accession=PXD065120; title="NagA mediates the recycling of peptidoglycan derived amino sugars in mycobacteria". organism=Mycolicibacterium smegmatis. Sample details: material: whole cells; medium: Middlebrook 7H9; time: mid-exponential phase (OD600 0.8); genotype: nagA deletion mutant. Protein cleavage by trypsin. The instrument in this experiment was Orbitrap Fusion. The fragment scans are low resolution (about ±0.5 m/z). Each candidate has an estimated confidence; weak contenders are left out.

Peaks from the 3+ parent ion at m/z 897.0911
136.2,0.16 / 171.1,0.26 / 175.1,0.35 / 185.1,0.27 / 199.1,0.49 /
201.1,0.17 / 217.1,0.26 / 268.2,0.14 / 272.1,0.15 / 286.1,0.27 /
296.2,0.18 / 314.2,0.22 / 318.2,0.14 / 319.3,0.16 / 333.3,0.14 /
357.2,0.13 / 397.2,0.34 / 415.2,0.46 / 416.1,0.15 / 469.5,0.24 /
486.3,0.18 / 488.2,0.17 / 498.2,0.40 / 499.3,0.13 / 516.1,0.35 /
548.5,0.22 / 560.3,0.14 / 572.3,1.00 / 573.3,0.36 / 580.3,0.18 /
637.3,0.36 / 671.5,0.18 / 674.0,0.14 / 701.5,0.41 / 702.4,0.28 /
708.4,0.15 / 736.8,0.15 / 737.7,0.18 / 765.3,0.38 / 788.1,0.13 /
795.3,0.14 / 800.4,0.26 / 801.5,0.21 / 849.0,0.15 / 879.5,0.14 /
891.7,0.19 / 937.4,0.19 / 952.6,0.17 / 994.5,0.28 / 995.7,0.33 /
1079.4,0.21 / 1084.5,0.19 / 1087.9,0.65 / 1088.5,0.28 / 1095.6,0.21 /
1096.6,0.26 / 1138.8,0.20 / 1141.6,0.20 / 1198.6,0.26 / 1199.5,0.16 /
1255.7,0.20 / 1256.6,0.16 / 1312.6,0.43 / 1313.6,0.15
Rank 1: TPSETPSSITVDDTYTGHVEPGTAAR
Match probability: 0.99
Other possibilities: none
Mods: none
Chemical formula: C113H177N31O45
Calculated mass: 2688.2515 Da
Precursor mass error: -0.0 ppm
Share of listed intensity explained: 50%
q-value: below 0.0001
Precursor neutral mass: 2688.251 Da
Residues the ladder does not order: T1-P2, P6-S7, S8-V11, D12-Y15, P21-A25
Fragment ions: 572.3 (y6) | 1087.9 (y21 2+) | 199.1 (b2) | 415.2 (b4) | 701.5 (y7) | 498.2 (b5-H2O or y10 2+) | 573.3 (y6 iso1) | 175.1 (y1) | 516.1 (b5) | 397.2 (b4-H2O) | 995.7 (y19 2+) | 994.5 (y10) | 286.1 (b3) | 171.1 (a2) | 800.4 (y8) | 469.5 (y9 2+) | 548.5 (y11 2+) | 1095.6 (y11) | 937.4 (y9) | 488.2 (a5) | 136.2 (immonium Y) | 416.1 (b4 iso1) | 795.3 (y15 2+) | 268.2 (b3-H2O)